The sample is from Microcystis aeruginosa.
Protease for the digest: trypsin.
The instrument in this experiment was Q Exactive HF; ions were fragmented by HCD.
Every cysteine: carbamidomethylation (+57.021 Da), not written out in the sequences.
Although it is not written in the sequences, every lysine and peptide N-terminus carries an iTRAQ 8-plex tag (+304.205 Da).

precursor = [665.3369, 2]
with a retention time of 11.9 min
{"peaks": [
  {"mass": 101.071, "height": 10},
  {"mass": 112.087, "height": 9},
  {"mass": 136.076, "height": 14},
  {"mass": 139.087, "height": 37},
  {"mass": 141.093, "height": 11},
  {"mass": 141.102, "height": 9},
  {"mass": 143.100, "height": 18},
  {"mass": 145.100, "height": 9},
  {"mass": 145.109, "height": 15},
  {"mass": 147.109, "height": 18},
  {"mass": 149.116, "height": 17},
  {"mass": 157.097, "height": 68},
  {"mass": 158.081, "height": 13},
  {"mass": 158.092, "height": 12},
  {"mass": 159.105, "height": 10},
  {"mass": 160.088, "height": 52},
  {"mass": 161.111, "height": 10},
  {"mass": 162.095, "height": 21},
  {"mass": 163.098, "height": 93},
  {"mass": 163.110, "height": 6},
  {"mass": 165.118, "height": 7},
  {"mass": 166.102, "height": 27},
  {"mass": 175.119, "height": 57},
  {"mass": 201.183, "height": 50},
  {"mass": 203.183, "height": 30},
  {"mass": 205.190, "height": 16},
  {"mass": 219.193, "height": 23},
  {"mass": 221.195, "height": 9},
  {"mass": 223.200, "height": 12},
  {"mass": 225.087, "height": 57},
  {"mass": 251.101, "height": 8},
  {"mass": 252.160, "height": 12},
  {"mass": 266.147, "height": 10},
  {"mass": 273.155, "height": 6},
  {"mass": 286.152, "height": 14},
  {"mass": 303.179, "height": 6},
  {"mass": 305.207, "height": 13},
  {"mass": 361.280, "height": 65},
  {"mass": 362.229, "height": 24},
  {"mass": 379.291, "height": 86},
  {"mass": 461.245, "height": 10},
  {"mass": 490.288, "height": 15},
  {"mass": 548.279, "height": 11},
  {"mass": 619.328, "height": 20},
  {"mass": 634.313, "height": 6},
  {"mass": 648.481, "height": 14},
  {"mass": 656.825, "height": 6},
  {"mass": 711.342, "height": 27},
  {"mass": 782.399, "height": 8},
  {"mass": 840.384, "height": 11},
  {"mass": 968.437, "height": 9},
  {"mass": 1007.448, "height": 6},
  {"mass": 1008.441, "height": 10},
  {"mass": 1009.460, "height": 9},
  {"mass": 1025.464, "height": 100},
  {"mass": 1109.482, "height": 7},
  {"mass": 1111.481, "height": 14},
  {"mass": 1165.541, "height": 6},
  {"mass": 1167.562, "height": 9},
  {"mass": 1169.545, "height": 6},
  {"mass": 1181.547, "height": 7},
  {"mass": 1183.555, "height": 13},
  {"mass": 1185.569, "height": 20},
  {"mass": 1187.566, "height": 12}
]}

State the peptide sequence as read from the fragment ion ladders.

Since the precursor at m/z 665.3369 has charge 2+, its neutral mass is 1328.659 Da.

In the y series, reading runs from the C-terminus and begins at water plus a proton (19.018):
y1 175.119: +156.101 = R
y2 303.179: +128.060 = Q
y4 461.245: +158.066 = a gap that could be A + S, or G + T
y5 548.279: +87.034 = S
y6 711.342: +163.063 = Y
y7 840.384: +129.042 = E
y8 968.437: +128.053 = Q
Step from the last y ion to MH+: 361.23 = G with the terminal +304.21

The b series is read from the N-terminus and starts from a proton (1.007):
b1 362.229: +361.222 = G with the terminal +304.21
b2 490.288: +128.059 = Q
b3 619.328: +129.040 = E
b4 782.399: +163.071 = Y

That gives GQEYS[gap 158.066]QR; these steps do not settle the rest.

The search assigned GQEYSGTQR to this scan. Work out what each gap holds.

GT accounts for the 158.066 gap (calc. 158.069).
The whole peptide comes to 1328.663 Da, against 1328.659 measured.

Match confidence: 0.99
What each peak is: 101.07: imm(Q), 112.09: imm(R-NH3), 136.08: imm(Y), 158.09: y1-NH3, 175.12: y1, 286.15: y2-NH3, 303.18: y2, 362.23: b1, 461.25: y4, 490.29: b2, 548.28: y5, 619.33: b3, 656.83: precursor-NH3++, 711.34: y6, 782.40: b4, 840.38: y7, 968.44: y8